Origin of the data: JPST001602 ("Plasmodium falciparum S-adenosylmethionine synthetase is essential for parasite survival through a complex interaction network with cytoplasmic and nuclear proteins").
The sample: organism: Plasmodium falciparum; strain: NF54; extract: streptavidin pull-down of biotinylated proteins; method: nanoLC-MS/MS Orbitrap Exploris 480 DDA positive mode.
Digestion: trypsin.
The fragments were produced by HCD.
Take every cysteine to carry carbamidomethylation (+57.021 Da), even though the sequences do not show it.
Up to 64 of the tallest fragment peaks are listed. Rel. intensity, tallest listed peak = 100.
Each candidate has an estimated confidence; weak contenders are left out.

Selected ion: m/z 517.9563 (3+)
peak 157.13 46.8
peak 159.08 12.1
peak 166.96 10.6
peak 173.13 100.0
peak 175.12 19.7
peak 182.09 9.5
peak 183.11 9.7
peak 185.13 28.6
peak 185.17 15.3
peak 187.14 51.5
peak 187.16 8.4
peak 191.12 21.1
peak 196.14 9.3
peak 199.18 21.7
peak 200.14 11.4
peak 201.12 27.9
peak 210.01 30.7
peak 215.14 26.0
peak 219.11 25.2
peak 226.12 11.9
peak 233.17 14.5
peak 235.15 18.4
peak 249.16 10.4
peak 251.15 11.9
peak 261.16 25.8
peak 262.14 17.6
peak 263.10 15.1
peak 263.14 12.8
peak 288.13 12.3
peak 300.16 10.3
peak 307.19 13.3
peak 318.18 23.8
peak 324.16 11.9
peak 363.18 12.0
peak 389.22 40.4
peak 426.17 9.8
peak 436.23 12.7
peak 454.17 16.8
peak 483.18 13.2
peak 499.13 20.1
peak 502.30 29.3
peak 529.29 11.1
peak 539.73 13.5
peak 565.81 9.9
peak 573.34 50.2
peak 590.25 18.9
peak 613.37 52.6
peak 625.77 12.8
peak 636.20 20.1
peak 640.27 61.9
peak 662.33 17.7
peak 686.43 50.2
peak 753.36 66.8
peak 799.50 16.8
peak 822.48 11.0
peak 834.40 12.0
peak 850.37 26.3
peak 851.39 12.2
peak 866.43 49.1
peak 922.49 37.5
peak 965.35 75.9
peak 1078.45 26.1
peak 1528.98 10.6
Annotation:
* 261.16 = y2
* 318.18 = y3
* 389.22 = y4
* 502.30 = y5
* 573.34 = y6
* 686.43 = y7
* 799.50 = y8
* 324.16 = b3
* 640.27 = b6
* 753.36 = b7
* 866.43 = b8
* 454.17 = internal HSND
Best hit: SVHSNDIIIALAGNK (0.99)
PTMs: none
Theoretical neutral mass: 1550.8417 Da
Mass error: +3.5 ppm
Bonds covered: 9 of 14
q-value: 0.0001
Order not fixed by the main ion series: S1-H3, S4-D6, N14-K15